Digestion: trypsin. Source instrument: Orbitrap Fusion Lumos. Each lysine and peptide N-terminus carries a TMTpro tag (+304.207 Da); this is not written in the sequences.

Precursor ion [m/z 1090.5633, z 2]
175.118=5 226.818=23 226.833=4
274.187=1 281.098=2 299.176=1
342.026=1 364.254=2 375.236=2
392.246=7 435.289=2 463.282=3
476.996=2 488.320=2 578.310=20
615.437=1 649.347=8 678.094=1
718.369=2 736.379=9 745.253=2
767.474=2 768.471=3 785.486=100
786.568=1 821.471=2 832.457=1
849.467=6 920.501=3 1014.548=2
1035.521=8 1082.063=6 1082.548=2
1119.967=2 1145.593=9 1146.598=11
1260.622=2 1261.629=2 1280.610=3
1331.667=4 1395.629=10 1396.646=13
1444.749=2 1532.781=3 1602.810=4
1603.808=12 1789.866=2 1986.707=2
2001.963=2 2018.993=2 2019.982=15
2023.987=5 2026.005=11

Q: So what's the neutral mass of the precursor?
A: Result 2179.112 Da; calc: (m/z − 1.00728) × 2.

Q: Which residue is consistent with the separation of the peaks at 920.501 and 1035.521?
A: Difference 115.020, in line with aspartate (D) (residue mass 115.027).

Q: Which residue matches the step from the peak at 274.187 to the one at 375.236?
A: The gap is 101.049, which matches threonine (T), residue mass 101.048.

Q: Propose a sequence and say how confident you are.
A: SADASLADMNDPSLITVR
Certainty: 0.99

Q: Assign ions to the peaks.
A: 175.118 (y1), 274.187 (y2), 364.254 (a1), 375.236 (y3), 392.246 (b1), 435.289 (a2), 463.282 (b2), 488.320 (y4), 578.310 (b3), 649.347 (b4), 718.369 (b5-H2O), 736.379 (b5), 767.474 (y7-H2O), 785.486 (y7), 821.471 (a6), 849.467 (b6), 920.501 (b7), 1014.548 (y9), 1035.521 (b8), 1145.593 (y10), 1146.598 (y10 isotope), 1260.622 (y11), 1261.629 (y11 isotope), 1280.610 (b10), 1331.667 (y12), 1395.629 (b11), 1444.749 (y13), 1602.810 (y15)